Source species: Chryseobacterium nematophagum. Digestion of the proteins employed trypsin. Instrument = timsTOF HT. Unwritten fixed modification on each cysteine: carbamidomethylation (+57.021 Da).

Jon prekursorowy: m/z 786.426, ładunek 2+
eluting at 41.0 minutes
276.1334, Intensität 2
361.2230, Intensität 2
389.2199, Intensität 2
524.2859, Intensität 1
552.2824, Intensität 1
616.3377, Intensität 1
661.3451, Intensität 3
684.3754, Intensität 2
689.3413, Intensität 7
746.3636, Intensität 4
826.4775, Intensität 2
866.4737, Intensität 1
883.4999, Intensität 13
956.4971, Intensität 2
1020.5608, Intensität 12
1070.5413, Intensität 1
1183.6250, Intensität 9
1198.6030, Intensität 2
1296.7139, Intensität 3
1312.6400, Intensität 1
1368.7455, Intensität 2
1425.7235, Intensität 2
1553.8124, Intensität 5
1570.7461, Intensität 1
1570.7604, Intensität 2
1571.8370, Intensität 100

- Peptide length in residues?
  Residues: 14.

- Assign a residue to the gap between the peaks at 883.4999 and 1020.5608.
  For a gap of 137.0609, the match is histidine (H), with residue mass 137.0589.

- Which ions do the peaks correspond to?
  616.34 = y5 | 826.48 = y7 +PI | 883.50 = y8 +G | 1020.56 = y9 +H | 1183.63 = y10 +Y | 1296.71 = y11 +I | 684.38 = y12 2+ +A | 276.13 = b3 +GFA | 389.22 = b4 +I | 552.28 = b5 +Y | 689.34 = b6 +H | 746.36 = b7 +G | 956.50 = b9 +PI | 1070.54 = b10 +N | 1198.60 = b11 +Q | 1312.64 = b12 +N | 1425.72 = b13 +L | 866.47 = y8-NH3 | 361.22 = a4 | 524.29 = a5 | 661.35 = a6 | 1571.84 = parent

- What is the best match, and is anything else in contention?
  GFAIYHGPINQNLK (confidence 0.99)

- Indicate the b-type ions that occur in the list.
  b3, b4, b5, b6, b7, b9, b10, b11, b12 and b13.

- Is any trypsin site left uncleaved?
  The peptide contains none.